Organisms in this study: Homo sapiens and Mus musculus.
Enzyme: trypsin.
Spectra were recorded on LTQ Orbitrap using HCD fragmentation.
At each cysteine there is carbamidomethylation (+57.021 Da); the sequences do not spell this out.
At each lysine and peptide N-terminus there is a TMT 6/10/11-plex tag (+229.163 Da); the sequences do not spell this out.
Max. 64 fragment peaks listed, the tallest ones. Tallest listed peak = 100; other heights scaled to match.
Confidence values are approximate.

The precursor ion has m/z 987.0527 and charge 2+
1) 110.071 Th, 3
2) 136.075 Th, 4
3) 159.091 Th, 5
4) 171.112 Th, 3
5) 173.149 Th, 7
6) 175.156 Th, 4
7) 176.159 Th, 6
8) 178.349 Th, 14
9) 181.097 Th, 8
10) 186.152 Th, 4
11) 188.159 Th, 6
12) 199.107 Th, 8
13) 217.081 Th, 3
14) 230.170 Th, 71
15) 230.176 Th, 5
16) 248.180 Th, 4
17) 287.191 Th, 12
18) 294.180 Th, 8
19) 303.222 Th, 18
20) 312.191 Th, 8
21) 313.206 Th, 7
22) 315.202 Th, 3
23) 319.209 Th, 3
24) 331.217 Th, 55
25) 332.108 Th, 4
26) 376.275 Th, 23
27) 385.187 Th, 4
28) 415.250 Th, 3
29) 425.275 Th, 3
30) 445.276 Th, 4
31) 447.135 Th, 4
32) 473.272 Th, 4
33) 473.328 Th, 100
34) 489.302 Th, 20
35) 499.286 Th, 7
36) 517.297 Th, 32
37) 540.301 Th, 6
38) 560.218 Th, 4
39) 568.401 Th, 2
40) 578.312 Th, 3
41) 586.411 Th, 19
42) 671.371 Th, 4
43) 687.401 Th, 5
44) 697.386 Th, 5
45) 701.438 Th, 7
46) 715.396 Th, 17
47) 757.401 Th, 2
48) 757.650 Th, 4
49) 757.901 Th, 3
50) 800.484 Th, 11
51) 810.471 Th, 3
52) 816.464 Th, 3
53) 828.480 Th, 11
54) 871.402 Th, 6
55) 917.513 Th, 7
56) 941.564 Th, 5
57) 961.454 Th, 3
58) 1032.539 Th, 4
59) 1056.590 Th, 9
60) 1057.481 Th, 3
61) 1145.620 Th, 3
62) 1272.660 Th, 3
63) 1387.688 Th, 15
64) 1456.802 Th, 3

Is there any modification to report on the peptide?
None.

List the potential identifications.
TWPTILDTDDIPK (very strong)

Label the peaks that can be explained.
159.091  imm W
171.112  int PT-CO
181.097  int PT-H2O
199.107  int PT
217.081  int DT
230.170  intact tag
294.180  int PTI-H2O
303.222  a(1)
312.191  int PTI
331.217  b(1)
332.108  int DTD
376.275  y(1)
385.187  int WPT
425.275  int PTIL
447.135  int DTDD
473.328  y(2)
489.302  a(2)
499.286  b(2)-H2O
517.297  b(2)
540.301  int PTILD
568.401  y(3)-H2O
586.411  y(3)
671.371  y(10)-H2O²⁺
687.401  a(4)
697.386  b(4)-H2O
701.438  y(4)
715.396  b(4)
800.484  a(5)
810.471  b(5)-H2O
816.464  y(5)
828.480  b(5)
917.513  y(6)
941.564  b(6)
1032.539  y(7)
1056.590  b(7)
1145.620  y(8)
1272.660  b(9)
1387.688  b(10)
1456.802  y(11)